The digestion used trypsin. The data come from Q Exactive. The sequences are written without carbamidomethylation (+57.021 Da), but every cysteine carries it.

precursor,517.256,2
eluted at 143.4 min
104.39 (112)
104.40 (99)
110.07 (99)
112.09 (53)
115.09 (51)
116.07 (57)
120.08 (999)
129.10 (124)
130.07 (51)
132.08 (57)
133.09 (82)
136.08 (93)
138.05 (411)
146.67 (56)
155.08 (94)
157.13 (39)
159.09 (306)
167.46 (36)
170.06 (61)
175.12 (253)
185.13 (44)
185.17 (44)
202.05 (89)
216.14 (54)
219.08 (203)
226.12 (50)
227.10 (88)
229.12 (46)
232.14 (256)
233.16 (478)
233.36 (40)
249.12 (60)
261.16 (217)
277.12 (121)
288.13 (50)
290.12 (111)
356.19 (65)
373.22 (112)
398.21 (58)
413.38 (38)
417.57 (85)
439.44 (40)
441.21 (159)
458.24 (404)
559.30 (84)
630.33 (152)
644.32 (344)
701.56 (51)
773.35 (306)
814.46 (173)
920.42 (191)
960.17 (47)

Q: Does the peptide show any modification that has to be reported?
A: Negative.

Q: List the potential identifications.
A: IFEWPEGR (99%)

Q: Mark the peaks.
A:
| m/z | ion |
|---|---|
| 112.09 | imm(R-NH3) |
| 120.08 | imm(F) |
| 159.09 | imm(W) |
| 175.12 | y1 |
| 227.10 | PE internal |
| 232.14 | y2 |
| 233.16 | a2 |
| 249.12 | FE-CO internal |
| 261.16 | b2 |
| 277.12 | FE internal |
| 441.21 | y4-NH3 |
| 458.24 | y4 |
| 644.32 | y5 |
| 773.35 | y6 |
| 920.42 | y7 |

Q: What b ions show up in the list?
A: b2.

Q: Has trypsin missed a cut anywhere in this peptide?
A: Missed cleavages: none.

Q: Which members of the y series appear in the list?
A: y1, y2, y4, y5, y6 and y7.

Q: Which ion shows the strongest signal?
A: m/z 120.08, ion imm(F), the immonium ion of phenylalanine.